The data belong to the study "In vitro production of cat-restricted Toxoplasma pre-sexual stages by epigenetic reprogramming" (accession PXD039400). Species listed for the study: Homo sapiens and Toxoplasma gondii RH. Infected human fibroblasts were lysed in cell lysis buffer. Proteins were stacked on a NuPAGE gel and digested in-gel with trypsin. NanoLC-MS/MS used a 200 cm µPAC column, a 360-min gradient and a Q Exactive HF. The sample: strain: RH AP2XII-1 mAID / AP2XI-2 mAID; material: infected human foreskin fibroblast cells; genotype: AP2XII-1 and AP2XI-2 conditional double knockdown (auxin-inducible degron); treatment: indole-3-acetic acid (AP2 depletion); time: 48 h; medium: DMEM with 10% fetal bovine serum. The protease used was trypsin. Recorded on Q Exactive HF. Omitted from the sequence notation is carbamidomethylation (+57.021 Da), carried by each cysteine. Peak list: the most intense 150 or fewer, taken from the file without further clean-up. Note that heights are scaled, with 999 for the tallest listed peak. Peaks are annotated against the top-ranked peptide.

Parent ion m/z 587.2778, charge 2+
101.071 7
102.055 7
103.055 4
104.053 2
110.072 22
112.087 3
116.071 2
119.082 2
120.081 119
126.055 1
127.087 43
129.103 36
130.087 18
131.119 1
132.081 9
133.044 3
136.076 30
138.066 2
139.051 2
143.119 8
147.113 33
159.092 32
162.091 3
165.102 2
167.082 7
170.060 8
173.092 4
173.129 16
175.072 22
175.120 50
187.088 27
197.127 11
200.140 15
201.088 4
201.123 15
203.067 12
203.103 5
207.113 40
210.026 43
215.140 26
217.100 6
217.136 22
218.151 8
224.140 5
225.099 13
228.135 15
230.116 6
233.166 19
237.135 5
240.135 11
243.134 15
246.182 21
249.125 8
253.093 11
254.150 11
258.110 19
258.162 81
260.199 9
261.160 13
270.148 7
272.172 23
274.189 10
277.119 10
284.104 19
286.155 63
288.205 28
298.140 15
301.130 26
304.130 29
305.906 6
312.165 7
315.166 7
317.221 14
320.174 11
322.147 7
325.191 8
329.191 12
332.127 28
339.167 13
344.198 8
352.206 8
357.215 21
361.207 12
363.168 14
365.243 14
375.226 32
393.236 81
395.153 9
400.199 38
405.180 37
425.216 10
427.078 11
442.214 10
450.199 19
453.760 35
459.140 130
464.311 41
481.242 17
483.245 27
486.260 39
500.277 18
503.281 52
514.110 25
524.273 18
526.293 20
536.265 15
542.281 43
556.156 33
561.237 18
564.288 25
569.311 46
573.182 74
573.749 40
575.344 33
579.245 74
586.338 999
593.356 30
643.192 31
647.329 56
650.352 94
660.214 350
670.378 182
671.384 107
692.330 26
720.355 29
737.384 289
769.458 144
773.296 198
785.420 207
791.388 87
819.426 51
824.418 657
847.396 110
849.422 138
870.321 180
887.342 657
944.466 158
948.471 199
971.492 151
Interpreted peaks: 147.113 is y1, 246.182 is y2, 375.226 is y3, 503.281 is y4, 650.352 is y5, 737.384 is y6, 824.418 is y7, 971.492 is y8, 203.067 is b2, 129.103 is y1-H2O, 130.087 is y1-NH3, 357.215 is y3-H2O, 486.260 is y4-NH3, 720.355 is y6-NH3, 332.127 is b3-H2O, 175.072 is a2, 363.168 is int. SFQ, 405.180 is int. FQE, 450.199 is int. SSFQ, 101.071 is immonium Q, 102.055 is immonium E, 120.081 is immonium F
Peptide candidates:
- DSFSSFQEVK	99%
Formula: C52H76N12O19 | Calculated monoisotopic mass: 1172.5350 Da | Precursor error: +5.2 ppm | Cleavages seen: 8 of 9 | Measured neutral mass: 1172.541 Da